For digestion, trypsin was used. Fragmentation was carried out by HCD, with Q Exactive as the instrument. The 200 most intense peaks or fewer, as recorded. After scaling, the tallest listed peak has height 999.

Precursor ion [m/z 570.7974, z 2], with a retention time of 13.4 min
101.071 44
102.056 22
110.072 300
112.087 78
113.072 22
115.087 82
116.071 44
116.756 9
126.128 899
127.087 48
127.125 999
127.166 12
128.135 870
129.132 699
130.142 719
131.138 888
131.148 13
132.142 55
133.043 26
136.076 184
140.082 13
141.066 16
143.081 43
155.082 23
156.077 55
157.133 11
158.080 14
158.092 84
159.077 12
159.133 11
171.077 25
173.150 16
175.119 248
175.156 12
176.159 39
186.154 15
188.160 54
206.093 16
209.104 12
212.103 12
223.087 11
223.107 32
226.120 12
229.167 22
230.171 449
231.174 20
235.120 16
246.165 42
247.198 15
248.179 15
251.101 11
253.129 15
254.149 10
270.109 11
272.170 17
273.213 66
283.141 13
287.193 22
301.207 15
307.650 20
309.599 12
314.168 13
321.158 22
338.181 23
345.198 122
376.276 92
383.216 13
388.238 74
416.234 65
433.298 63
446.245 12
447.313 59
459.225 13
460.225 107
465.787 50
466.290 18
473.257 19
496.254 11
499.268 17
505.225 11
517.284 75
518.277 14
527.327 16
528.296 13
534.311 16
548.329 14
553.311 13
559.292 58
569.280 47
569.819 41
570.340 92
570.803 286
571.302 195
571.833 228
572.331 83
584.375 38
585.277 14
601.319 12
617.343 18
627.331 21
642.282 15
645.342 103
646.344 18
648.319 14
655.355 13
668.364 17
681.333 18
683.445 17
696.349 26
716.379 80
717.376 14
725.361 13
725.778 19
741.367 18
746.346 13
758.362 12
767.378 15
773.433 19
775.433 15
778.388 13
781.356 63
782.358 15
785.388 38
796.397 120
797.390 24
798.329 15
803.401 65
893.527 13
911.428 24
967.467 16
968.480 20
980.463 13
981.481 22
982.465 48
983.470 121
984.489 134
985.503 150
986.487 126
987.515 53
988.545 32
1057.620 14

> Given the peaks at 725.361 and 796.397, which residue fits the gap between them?
The difference is 71.036, which corresponds to alanine (A), residue mass 71.037.

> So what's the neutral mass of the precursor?
With 1.00728 as the proton mass, (m/z − 1.00728) × 2 = 1139.580 Da.

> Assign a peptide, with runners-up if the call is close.
[+229.1629]-DATQASYR [secure]

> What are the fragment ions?
101.071 (immonium Q) | 112.087 (immonium R-NH3) | 126.128 (reporter) | 127.125 (reporter) | 128.135 (reporter) | 129.132 (reporter) | 130.142 (reporter) | 131.138 (reporter) | 131.148 (reporter) | 132.142 (reporter M+1) | 136.076 (immonium Y) | 158.092 (y1-NH3) | 175.119 (y1) | 230.171 (cleaved tag) | 231.174 (cleaved tag M+1) | 321.158 (y2-NH3) | 338.181 (y2) | 345.198 (b1) | 388.238 (a2) | 416.234 (b2) | 496.254 (y4) | 499.268 (b3-H2O) | 517.284 (b3) | 617.343 (a4) | 627.331 (b4-H2O) | 645.342 (b4) | 646.344 (b4 M+1) | 716.379 (b5) | 717.376 (b5 M+1) | 725.361 (y6) | 778.388 (y7-H2O) | 796.397 (y7)

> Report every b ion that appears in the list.
b1, b2, b3, b4 and b5.

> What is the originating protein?
Lethal(2) giant larvae protein homolog 1 (LLGL1, Q15334), residues 956 to 963.

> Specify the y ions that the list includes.
y1, y2, y4, y6 and y7.